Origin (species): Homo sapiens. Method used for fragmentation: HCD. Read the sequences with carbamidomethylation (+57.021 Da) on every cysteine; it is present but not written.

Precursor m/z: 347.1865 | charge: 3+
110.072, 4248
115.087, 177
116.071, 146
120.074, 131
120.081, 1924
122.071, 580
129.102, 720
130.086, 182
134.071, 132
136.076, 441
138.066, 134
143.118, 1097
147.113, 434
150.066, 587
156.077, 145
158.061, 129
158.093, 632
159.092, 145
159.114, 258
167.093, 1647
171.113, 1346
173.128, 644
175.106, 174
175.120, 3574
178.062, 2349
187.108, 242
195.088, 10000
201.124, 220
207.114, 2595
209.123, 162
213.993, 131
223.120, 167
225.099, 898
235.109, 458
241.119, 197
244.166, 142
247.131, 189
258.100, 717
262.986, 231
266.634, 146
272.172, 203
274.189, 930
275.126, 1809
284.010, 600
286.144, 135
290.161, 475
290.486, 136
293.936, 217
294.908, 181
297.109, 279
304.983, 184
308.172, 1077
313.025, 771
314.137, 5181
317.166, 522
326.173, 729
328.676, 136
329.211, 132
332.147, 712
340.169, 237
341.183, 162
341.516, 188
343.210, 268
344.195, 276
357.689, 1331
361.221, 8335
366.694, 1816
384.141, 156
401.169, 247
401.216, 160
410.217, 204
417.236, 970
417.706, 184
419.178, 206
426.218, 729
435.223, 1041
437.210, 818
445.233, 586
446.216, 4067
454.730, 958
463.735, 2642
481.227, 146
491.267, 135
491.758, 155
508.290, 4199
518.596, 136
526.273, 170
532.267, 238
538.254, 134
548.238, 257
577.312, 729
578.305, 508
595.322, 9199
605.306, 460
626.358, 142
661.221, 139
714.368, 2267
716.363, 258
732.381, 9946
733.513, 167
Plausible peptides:
- LGHHSFSVR: very strong, 99%
PTMs: none
Molecular formula: C46H70N16O12
Intensity explained: 75%
Backbone bonds with an ion: 8 of 8
Source protein: Epithelial sodium channel subunit delta (SCNN1D, P51172)
Location: 502-510
Taxon: Homo sapiens
Residues whose order the peaks leave open: none
Ions assigned: 110.072 imm H | 120.081 imm F | 143.118 a2 | 158.093 y1-NH3 | 159.114 SV-CO internal | 167.093 GH-CO internal | 171.113 b2 | 175.120 y1 | 187.108 SV internal | 195.088 GH internal | 207.114 SF-CO internal | 223.120 b4 2+ | 225.099 HS internal | 235.109 SF internal | 247.131 HH-CO internal | 266.634 b5 2+ | 274.189 y2 | 275.126 HH internal | 290.161 b3-H2O | 290.486 y7 3+ | 308.172 b3 | 332.147 GHH internal | 340.169 b6 2+ | 341.183 precursor-H2O 3+ | 341.516 precursor-H2O 3+ 13C | 343.210 y3-H2O | 344.195 y3-NH3 | 357.689 y6-H2O 2+ | 361.221 y3 | 366.694 y6 2+ | 417.236 a4 | 419.178 GHHS internal | 426.218 y7-H2O 2+ | 435.223 y7 2+ | 445.233 b4 | 454.730 y8-H2O 2+ | 463.735 y8 2+ | 491.267 y4-NH3 | 508.290 y4 | 532.267 b5 | 577.312 y5-H2O | 595.322 y5 | 714.368 y6-H2O | 732.381 y6